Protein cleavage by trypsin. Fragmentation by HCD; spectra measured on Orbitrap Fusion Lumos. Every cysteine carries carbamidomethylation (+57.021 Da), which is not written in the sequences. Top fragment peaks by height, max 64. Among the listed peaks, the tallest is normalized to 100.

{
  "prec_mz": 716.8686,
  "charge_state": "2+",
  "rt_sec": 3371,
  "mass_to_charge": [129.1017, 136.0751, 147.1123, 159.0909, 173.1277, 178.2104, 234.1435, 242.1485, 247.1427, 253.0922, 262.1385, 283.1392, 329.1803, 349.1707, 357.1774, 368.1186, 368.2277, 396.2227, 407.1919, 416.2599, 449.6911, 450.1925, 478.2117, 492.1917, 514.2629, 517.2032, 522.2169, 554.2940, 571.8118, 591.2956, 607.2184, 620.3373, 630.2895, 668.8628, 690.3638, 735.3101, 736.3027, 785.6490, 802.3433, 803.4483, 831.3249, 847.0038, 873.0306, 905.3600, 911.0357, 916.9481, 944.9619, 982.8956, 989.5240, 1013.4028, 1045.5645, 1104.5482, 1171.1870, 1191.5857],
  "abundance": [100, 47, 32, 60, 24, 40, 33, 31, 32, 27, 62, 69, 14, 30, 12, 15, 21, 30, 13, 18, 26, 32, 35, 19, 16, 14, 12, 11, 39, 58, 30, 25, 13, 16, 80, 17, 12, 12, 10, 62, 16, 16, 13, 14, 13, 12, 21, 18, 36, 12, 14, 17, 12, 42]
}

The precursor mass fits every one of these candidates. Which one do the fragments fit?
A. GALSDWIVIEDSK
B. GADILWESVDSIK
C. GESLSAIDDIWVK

The answer is A.

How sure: 0.99
Annotation: 129.1017 (y1-H2O) | 147.1123 (y1) | 159.0909 (imm W) | 234.1435 (y2) | 242.1485 (b3) | 329.1803 (b4) | 349.1707 (y3) | 478.2117 (y4) | 514.2629 (internal-DWIV) | 591.2956 (y5) | 630.2895 (b6) | 690.3638 (y6) | 803.4483 (y7) | 989.5240 (y8) | 1104.5482 (y9) | 1191.5857 (y10)